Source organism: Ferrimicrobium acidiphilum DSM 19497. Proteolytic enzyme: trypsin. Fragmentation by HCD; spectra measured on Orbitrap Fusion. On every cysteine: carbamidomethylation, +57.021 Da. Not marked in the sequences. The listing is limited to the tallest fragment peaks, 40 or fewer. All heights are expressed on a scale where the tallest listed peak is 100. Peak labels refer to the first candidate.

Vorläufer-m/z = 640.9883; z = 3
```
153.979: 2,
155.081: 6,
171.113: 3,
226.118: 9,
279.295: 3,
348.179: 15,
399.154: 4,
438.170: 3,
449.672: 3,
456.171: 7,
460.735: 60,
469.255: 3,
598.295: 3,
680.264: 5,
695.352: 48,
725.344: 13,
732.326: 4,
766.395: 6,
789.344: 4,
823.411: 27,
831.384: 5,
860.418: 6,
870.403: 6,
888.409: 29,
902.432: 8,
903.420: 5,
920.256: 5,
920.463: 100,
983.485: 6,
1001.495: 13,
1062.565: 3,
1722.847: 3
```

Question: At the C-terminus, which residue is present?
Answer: Arginine, i.e. R.

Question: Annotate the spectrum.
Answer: {"469.255": "y3", "598.295": "y4", "695.352": "y5", "348.179": "y5++", "766.395": "y6", "823.411": "y7", "920.463": "y8", "460.735": "y8++", "171.113": "b2", "725.344": "b8", "888.409": "b9", "1001.495": "b10", "902.432": "y17-H2O++", "870.403": "b9-H2O", "983.485": "b10-H2O", "860.418": "a9", "155.081": "internal GP", "226.118": "internal PGA", "399.154": "internal PGED"}

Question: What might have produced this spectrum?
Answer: VAVGPGEDYLPGAPEFFR
Match probability: 0.99